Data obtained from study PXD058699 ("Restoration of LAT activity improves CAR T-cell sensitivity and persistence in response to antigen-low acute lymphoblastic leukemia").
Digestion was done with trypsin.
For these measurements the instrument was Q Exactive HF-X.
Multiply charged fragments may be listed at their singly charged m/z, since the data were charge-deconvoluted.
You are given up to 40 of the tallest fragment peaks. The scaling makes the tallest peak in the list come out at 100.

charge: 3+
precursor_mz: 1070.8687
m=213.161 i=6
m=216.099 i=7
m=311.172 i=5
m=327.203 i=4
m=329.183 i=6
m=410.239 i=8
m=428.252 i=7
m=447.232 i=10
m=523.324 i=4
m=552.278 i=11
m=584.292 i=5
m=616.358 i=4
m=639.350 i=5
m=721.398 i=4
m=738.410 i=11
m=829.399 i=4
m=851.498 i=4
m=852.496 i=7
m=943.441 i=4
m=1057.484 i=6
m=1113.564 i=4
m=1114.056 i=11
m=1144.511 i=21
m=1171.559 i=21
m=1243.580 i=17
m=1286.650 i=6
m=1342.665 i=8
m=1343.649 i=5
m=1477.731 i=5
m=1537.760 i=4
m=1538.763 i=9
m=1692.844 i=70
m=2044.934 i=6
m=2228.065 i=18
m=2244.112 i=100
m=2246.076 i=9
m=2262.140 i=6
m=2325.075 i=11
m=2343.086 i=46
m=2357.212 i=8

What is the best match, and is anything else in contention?
LVNTLNTIPSLGQS(+79.97)PGPVVVSNNSSAHGSQR
Estimated confidence: 90%
Lower-ranked matches: LVNTLNTIPS(+79.97)LGQSPGPVVVSNNSSAHGSQR [5%]
The peaks do not settle the modification site.

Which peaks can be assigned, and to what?
2244.112 y23-H3PO4, 1692.844 y17, 1171.559 y23++, 1144.511 y11, 1243.580 y12, 738.410 b7-H2O, 2325.075 y23-NH3, 447.232 y4, 1538.763 y15, 1342.665 y13, 410.239 b4-H2O, 2357.212 y24-H3PO4, 428.252 b4, 852.496 b8-NH3, 216.099 int(NT), 1057.484 y10, 2044.934 y20, 1286.650 y26-H3PO4++, 213.161 b2, 329.183 int(NTL), 311.172 int(NTL-H2O), 584.292 y5, 523.324 b5-H2O, 829.399 y8, 327.203 b3, 851.498 b8-H2O, 943.441 y9

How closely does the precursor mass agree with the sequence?
theoretical_mz=1070.8683; error=+0.4 ppm.

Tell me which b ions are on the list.
b2, b3 and b4.

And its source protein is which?
Pogo transposable element with ZNF domain (POGZ, Q7Z3K3), residues 320 to 350.